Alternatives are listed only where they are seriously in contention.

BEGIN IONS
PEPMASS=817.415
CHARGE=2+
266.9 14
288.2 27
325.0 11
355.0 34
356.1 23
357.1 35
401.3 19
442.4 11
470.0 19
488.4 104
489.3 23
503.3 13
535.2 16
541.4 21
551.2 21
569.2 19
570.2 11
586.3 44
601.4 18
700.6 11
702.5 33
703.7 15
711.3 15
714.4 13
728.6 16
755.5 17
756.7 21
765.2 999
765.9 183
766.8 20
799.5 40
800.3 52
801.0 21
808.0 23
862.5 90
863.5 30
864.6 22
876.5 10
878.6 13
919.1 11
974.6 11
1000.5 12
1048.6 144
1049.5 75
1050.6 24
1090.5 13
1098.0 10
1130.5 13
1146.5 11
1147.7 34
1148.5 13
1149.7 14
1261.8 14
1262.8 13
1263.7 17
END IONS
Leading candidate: VGSENVE(cam)C(cam)TISILR 90%
PTMs: carbamidomethylation on E7 and carbamidomethylation on C8 | Monoisotopic mass: 1632.8141 Da | Backbone bonds with an ion: 6 of 13 | Precursor neutral mass: 1632.815 Da | Order not fixed by the main ion series: V1-N5, T9-I10, S11-I12, L13-R14
Fragment assignments:
- 1048.6: y8
- 488.4: y4
- 862.5: y7
- 1049.5: y8 isotope
- 586.3: b6
- 1147.7: y9
- 702.5: y6
- 863.5: y7 isotope
- 288.2: y2
- 489.3: y4 isotope
- 1148.5: y9 isotope

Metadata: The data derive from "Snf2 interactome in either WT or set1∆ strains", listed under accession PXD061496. Organism(s): Saccharomyces cerevisiae. The study asks whether the histone H3K4 methyltransferase complex SET1C/COMPASS interacts with and methylates the SWI/SNF remodeler subunit Snf2 in vivo. GFP-tagged Snf2 was affinity-purified with GFP nanobodies from wild-type and set1 deletion yeast strains (three biological replicates each, plus untagged controls), and co-purifying proteins and modifications were identified by LC-MS/MS. The digest was prepared with trypsin. Data acquired on Orbitrap Fusion. Fragment m/z values are accurate only to about 0.5.